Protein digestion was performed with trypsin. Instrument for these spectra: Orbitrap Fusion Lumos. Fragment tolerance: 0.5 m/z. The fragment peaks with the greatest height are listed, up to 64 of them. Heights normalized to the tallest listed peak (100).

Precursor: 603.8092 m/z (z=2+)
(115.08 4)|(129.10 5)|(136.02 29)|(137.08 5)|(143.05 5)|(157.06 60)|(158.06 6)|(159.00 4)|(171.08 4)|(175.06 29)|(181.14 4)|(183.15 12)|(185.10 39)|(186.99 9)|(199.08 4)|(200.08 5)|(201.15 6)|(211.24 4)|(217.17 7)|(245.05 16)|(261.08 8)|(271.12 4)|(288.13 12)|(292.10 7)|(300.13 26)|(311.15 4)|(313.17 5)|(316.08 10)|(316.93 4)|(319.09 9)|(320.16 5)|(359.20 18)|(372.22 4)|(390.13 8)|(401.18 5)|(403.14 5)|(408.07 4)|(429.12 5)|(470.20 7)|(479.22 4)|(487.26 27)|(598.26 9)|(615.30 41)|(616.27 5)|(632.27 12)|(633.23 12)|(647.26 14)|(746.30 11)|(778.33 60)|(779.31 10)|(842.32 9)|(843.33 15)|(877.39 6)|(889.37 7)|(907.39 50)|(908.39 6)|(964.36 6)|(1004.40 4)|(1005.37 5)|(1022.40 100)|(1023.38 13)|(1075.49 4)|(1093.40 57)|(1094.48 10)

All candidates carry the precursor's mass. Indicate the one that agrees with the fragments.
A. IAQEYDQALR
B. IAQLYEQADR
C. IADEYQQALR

Answer C: IADEYQQALR.

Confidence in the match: 99%
Ion assignments:
175.06	y1
288.13	y2
359.20	y3
487.26	y4
615.30	y5
778.33	y6
390.13	y6^2+
907.39	y7
1022.40	y8
1093.40	y9
185.10	b2
300.13	b3
429.12	b4
271.12	y2-NH3
470.20	y4-NH3
598.26	y5-NH3
889.37	y7-H2O
1004.40	y8-H2O
1005.37	y8-NH3
1075.49	y9-H2O
401.18	a4
157.06	a2 or y1-H2O
136.02	immonium Y
616.27	y5 isotope
779.31	y6 isotope
908.39	y7 isotope
1023.38	y8 isotope
1094.48	y9 isotope